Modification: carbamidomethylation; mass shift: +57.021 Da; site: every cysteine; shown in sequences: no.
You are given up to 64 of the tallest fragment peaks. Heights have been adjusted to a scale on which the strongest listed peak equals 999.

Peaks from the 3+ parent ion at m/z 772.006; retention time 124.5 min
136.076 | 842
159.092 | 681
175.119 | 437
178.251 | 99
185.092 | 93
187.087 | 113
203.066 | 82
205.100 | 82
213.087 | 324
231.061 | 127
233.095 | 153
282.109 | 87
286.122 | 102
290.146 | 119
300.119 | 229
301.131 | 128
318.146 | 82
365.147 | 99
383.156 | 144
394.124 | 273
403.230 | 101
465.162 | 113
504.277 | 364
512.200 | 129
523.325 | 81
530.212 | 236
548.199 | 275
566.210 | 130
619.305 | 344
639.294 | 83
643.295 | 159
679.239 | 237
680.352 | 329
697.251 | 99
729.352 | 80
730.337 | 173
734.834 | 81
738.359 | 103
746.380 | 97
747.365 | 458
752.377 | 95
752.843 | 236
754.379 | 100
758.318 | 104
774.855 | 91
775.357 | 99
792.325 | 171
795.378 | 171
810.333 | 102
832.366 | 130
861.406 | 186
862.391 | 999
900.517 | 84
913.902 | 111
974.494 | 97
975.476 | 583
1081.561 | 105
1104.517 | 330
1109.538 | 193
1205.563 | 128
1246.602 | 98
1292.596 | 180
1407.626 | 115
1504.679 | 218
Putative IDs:
- N(deam)DYATMLPDSTEIDQDTIN(deam)R 98%
Modifications: deamidation on N1 and deamidation on N19 | Elemental formula: C95H148N24O41S | Theoretical neutral mass: 2312.9955 Da | Share of listed intensity explained: 68% | Backbone bonds with an ion: 18 of 19 | Protein: Collagen alpha-2(VI) chain (COL6A2, P12110) | Position in protein: 214-233 | Species: Homo sapiens | Order taken from the database: N1-D2
Annotated peaks: {"175.119": "y1 +R", "290.146": "y2 +N(deam)", "403.230": "y3 +I", "504.277": "y4 +T", "619.305": "y5 +D", "747.365": "y6 +Q", "862.391": "y7 +D", "975.476": "y8 +I", "1104.517": "y9 +E", "1205.563": "y10 +T", "1292.596": "y11 +S", "1407.626": "y12 +D", "1504.679": "y13 +P", "752.843": "y13^2", "231.061": "b2 +N(deam)D", "394.124": "b3 +Y", "465.162": "b4 +A", "566.210": "b5 +T", "697.251": "b6 +M", "810.333": "b7 +L", "729.352": "y6-H2O", "730.337": "y6-NH3", "548.199": "b5-H2O", "679.239": "b6-H2O", "792.325": "b7-H2O", "203.066": "a2", "185.092": "internal-PD-CO", "205.100": "internal-TM-CO", "213.087": "internal-PD", "233.095": "internal-TM", "282.109": "internal-PDS-H2O", "300.119": "internal-PDS", "530.212": "internal-PDSTE", "643.295": "internal-PDSTEI", "136.076": "Y immonium"}

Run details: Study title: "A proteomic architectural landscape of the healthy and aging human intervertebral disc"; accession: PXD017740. The sample derives from Homo sapiens. Recorded for this sample: material: intervertebral disc; extract: 4M guanidine hydrochloride extract, tryptic peptides; fraction: high pH reversed-phase fraction 2. Enzyme used for proteolysis: trypsin. Spectra were acquired by HCD fragmentation; the instrument was Orbitrap Fusion Lumos.